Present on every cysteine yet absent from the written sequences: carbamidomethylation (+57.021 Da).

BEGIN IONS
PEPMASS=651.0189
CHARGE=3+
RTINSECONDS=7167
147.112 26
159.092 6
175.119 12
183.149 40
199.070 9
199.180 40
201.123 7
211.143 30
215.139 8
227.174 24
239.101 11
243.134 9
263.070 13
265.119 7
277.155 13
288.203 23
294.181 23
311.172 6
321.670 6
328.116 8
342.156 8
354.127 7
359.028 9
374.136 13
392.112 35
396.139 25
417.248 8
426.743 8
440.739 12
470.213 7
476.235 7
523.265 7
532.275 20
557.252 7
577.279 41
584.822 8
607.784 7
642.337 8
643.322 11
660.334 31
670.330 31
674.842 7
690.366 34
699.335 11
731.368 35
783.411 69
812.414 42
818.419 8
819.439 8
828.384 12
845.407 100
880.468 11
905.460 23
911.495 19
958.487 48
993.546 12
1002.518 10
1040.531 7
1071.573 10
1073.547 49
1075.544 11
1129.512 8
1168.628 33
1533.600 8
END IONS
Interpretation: FGHQSLIPLLNAQDELR
Probability correct: 0.50
Lower-ranked matches: FGHQSIIPLLNAQDELR 0.50
These differ only by I and L, which have the same mass.
Precursor neutral mass: 1950.035 Da
Peak labels (first sequence): 175.12 y1, 183.15 internal IP-CO, 199.18 internal LI-CO, 201.12 internal SL, 211.14 internal IP, 215.14 internal EL-CO, 227.17 internal LI, 243.13 internal EL, 288.20 y2, 321.67 y5-H2O++, 342.16 b3, 417.25 y3, 440.74 b8++, 470.21 b4, 532.28 y4, 557.25 b5, 584.82 y10++, 642.34 a6, 660.33 y5, 670.33 b6, 731.37 y6, 783.41 b7, 828.38 y7-NH3, 845.41 y7, 880.47 b8, 958.49 y8, 993.55 b9, 1071.57 y9, 1168.63 y10

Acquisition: Conditions of this sample: organism: Bdellovibrio bacteriovorus; material: cells; extract: whole cell extract; method: Q Exactive, HCD, 120 min gradient. The peptides come from proteins digested with trypsin. These are HCD spectra.